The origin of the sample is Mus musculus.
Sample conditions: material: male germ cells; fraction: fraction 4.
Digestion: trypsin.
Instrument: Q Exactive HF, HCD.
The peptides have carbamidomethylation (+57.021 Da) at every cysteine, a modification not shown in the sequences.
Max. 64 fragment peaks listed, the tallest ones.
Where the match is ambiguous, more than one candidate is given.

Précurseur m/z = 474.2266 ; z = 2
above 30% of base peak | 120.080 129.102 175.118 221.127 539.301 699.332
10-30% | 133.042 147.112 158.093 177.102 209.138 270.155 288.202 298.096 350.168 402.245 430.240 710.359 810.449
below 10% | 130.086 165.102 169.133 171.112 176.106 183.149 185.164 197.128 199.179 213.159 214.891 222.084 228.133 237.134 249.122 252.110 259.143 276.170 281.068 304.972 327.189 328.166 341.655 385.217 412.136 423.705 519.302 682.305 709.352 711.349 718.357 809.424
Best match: TFCHNLR (prob. 99%)
Chemical formula: C40H62N14O11S
Monoisotopic mass: 946.4443 Da
Error: -6.0 ppm
Explained intensity: 67%
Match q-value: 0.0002
Protein match: Peregrin (Brpf1, B2RRD7)
Organism: Mus musculus
Fragment annotation:
- 175.118: y1
- 288.202: y2
- 402.245: y3
- 539.301: y4
- 270.155: y4^2+
- 699.332: y5
- 350.168: y5^2+
- 423.705: y6^2+
- 249.122: b2
- 158.093: y1-NH3
- 385.217: y3-NH3
- 682.305: y5-NH3
- 341.655: y5-NH3^2+
- 221.127: a2
- 228.133: int(NL)
- 252.110: int(HN)
- 298.096: int(CH)
- 412.136: int(CHN)
- 120.080: F immonium
- 133.042: C(cam) immonium